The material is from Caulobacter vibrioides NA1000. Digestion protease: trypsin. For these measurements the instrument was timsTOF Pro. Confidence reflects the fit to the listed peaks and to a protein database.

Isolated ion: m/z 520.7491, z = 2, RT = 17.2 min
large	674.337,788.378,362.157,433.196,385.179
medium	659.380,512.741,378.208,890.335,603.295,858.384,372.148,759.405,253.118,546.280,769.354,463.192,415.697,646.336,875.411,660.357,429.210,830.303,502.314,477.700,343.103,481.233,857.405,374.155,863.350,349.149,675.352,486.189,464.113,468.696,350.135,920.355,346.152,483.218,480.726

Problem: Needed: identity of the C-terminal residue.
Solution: Phenylalanine (F).

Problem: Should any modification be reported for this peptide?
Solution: No.

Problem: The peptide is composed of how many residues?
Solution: Peptide length = 10 residues.

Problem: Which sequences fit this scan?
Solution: SHHALGANSF
Posterior probability: 99%

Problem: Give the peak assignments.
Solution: b7 = 674.337 | b8 = 788.378 | b3 = 362.157 | b4 = 433.196 | b6 = 603.295 | b9-NH3 = 858.384 | y2 = 253.118 | b5 = 546.280 | b9 = 875.411 | b9-H2O = 857.405 | y3-H2O = 349.149 | y3-NH3 = 350.135